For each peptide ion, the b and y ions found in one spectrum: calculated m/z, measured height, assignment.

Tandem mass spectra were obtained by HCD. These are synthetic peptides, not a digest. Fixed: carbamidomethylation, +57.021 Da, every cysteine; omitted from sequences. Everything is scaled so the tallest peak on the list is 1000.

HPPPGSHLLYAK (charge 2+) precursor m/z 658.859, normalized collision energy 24
218.150		20 <y2>
235.119		230 <b2>
381.213		20 <y3>
468.756		20 <b9^2>
493.277		30 <y9^2>
541.803		150 <y10^2>
550.288		30 <b10^2>
585.806		40 <b11^2>
590.330		1000 <y11^2>
936.505		20 <b9>
985.547		50 <y9>
1082.599		240 <y10>
1099.568		10 <b10>
1179.652		40 <y11>

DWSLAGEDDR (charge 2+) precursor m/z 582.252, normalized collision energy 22
175.119		30 <y1>
290.146		50 <y2>
302.114		610 <b2>
389.146		290 <b3>
405.173		70 <y3>
431.699		50 <y8^2>
502.230		100 <b4>
524.738		20 <y9^2>
534.215		70 <y4>
573.267		480 <b5>
591.237		1000 <y5>
630.288		20 <b6>
662.274		980 <y6>
759.331		20 <b7>
775.358		340 <y7>
862.390		910 <y8>

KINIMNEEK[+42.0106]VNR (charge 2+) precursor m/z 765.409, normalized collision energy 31
175.119		60 <y1>
242.186		50 <b2>
289.162		120 <y2>
388.230		50 <y3>
469.313		60 <b4>
558.336		70 <y4>
687.378		130 <y5>
816.421		180 <y6>
930.464		510 <y7>
1061.504		810 <y8>
1174.589		300 <y9>
1288.631		1000 <y10>
1401.715		270 <y11>

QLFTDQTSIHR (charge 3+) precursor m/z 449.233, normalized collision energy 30
156.593		60 <y2^2>
175.119		420 <y1>
213.135		40 <y3^2>
242.150		80 <b2>
256.651		80 <y4^2>
307.174		90 <y5^2>
312.178		630 <y2>
371.204		210 <y6^2>
425.262		470 <y3>
428.717		270 <y7^2>
479.241		400 <y8^2>
490.266		10 <b4>
512.294		1000 <y4>
552.775		160 <y9^2>
586.291		10 <b10^2>
605.293		60 <b5>
613.342		810 <y5>
741.400		270 <y6>
856.427		300 <y7>
957.475		120 <y8>

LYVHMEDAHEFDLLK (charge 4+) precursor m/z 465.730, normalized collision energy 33
147.113		1000 <y1>
187.144		10 <y3^2>
257.145		20 <b4^2>
260.197		350 <y2>
277.155		130 <b2>
373.281		360 <y3>
451.243		290 <y7^2>
486.761		580 <y8^2>
488.308		110 <y4>
495.566		910 <y12^3>
513.282		40 <b4>
528.589		240 <y13^3>
544.275		90 <y9^2>
548.748		80 <b9^2>
571.936		10 <b14^3>
582.943		200 <y14^3>
608.796		120 <y10^2>
635.376		290 <y5>
644.323		20 <b5>
674.316		540 <y11^2>
742.846		520 <y12^2>
744.317		230 <b12^2>
764.419		420 <y6>
792.380		50 <y13^2>
888.392		20 <b7>
901.478		110 <y7>
959.429		40 <b8>
972.515		40 <y8>
1087.542		60 <y9>
1216.584		100 <y10>
1347.625		60 <y11>

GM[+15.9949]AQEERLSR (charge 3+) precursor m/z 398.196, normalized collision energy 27
175.119		10 <y1>
205.064		60 <b2>
266.172		20 <y4^2>
330.693		100 <y5^2>
395.214		70 <y6^2>
459.244		150 <y7^2>
494.762		1000 <y8^2>

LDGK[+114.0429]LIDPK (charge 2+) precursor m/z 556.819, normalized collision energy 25
147.113		30 <y1>
229.118		70 <b2>
244.166		1000 <y2>
359.193		120 <y3>
442.764		90 <y7^2>
472.277		50 <y4>
500.277		70 <y8^2>
528.278		100 <b4>
585.361		90 <y5>
641.362		190 <b5>
754.446		130 <b6>
827.499		20 <y6>
869.473		590 <b7>
884.520		160 <y7>
999.547		90 <y8>

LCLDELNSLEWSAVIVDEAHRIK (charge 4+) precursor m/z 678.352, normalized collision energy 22
274.122		72 <b2>
387.206		29 <b3>
502.233		29 <b4>
508.616		72 <y13^3>
540.812		43 <y9^2>
551.630		29 <y14^3>
589.325		72 <y15^3>
590.346		87 <y10^2>
618.335		43 <y16^3>
625.864		159 <y11^2>
631.276		217 <b5>
656.350		72 <y17^3>
669.380		377 <y12^2>
744.360		145 <b6>
753.437		14 <y6>
762.420		783 <y13^2>
813.096		29 <y21^3>
826.941		1000 <y14^2>
858.403		72 <b7>
883.483		217 <y15^2>
926.999		174 <y16^2>
945.435		159 <b8>
984.021		72 <y17^2>
1058.519		29 <b9>
1187.561		58 <b10>

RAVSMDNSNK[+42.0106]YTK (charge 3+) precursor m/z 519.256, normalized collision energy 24
147.113		430 <y1>
248.160		410 <y2>
327.214		410 <b3>
330.660		50 <b6^2>
348.190		120 <y5^2>
387.682		100 <b7^2>
391.706		200 <y6^2>
411.224		460 <y3>
414.246		910 <b4>
431.198		280 <b8^2>
448.727		230 <y7^2>
488.219		40 <b9^2>
545.286		780 <b5>
573.272		450 <b10^2>
581.329		510 <y4>
660.313		1000 <b6>
695.372		790 <y5>
774.356		460 <b7>
782.404		680 <y6>
861.388		110 <b8>
896.447		350 <y7>
975.431		130 <b9>
1011.474		220 <y8>